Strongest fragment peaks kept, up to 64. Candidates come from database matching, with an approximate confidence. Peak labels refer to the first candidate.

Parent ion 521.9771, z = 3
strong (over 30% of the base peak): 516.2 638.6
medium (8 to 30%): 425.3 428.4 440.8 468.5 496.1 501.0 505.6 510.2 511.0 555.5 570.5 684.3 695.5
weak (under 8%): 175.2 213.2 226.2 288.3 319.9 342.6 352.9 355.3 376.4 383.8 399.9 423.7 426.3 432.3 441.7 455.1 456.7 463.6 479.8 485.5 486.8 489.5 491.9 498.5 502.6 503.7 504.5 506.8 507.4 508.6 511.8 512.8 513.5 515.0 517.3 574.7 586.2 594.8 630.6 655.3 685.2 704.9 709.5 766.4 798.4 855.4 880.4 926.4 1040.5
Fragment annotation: 175.2 y1; 288.3 y2; 319.9 y5++; 355.3 y6++; 383.8 y7++; 425.3 y3; 426.3 y3 13C; 428.4 b6++ or a2; 440.8 y8++; 505.6 y9++; 507.4 y4-NH3; 516.2 p-H2O+++; 555.5 b3; 570.5 b9++; 638.6 y5; 684.3 b4; 685.2 b4 13C; 695.5 b11++; 709.5 y6; 766.4 y7; 855.4 b6; 880.4 y8
Putative peptide: [TMT6plex]-LLVENGANVHIR
Confidence: 99%
Formula: C66[13C]4H119N20[15N]O19 | Precursor mass error: -0.1 ppm | Share of listed intensity explained: 64% | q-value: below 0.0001 | Source protein: Transient receptor potential cation channel subfamily V member 2 (Trpv2, Q9WTR1) | Protein's organism: Mus musculus | Measured neutral mass: 1562.909 Da | Residues whose order the peaks leave open: L1-V3, N8-V9

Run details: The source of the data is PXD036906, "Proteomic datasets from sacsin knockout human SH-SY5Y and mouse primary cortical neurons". Material from Mus musculus was analysed. The sample was digested using trypsin. Fragmentation | CID. Fragment masses are of low resolution, good to about 0.5 m/z.